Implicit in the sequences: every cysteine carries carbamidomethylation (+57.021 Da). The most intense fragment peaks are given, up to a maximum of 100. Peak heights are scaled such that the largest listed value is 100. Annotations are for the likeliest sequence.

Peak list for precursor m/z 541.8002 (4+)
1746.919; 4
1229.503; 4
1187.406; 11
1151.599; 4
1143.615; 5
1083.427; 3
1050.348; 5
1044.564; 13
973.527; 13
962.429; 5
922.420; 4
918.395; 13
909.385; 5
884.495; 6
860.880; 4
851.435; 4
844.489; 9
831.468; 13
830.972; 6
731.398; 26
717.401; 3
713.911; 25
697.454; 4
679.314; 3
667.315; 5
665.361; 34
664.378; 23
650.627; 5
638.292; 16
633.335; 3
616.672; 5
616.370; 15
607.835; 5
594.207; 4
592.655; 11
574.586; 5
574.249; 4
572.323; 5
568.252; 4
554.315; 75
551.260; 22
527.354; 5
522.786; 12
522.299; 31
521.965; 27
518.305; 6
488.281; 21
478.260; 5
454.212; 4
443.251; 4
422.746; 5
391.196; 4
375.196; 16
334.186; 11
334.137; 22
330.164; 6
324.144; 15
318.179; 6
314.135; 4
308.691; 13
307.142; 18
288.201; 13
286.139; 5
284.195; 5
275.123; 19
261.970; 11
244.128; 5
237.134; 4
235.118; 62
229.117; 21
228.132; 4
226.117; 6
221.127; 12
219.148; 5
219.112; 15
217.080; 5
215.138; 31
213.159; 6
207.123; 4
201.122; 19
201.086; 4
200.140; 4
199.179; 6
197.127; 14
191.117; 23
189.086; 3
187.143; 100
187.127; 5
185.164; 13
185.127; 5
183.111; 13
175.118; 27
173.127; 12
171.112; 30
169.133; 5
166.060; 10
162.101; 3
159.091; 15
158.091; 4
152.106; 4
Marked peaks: y1 +R (175.118); y3 +AE (375.196); y4 +L (488.281); y5 +K (616.370); y5²⁺ (308.691); y6 +D (731.398); y7 +I (844.489); y7²⁺ (422.746); y8 +E (973.527); y9 +A (1044.564); y9²⁺ (522.786); y10 +V (1143.615); y10²⁺ (572.323); y11²⁺ +A (607.835); y12²⁺ +L (664.378); y12³⁺ (443.251); y13²⁺ +V (713.911); y14³⁺ +H (521.965); y15²⁺ +P (830.972); y15³⁺ (554.315); y16³⁺ +D (592.655); y18³⁺ +FA (665.361); b2 +AV (171.112); b3 +F (318.179); b14²⁺ (717.401); y1-NH3 (158.091); y8-H2O²⁺ (478.260); internal VLA (284.195); internal FAD (334.137); internal PHV (334.186); internal PHVLA (518.305); y14³⁺ iso1 (522.299)
Match: AVFADPHVLAVAEIDKLAER
Certainty: confident
PTMs: none; Elemental formula: C98H158N26O29; Theoretical neutral mass: 2163.1688 Da; Error: +1.3 ppm; Intensity explained: 42%; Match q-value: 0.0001; From protein: Dynein axonemal heavy chain 7 (TRIADDRAFT_60424, B3S865); Location: 1020-1039; Observed mass: 2163.172 Da; Stretches of unproven order: A1-V2, A18-E19
Likely interfering peptide: ITLDTFDKFCFHSPFCK (4+, m/z 541.51): b2 (215.138); y2 (307.142); y3 (454.212); y4 (551.260); y5 (638.292); y7 (922.420)

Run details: Species sampled: Trichoplax sp. H2. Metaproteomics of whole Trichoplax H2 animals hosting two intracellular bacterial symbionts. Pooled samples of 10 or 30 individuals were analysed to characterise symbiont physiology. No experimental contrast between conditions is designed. The sample: material: whole animals. Protein digestion was performed with trypsin. Fragmentation: HCD; instrument: Q Exactive.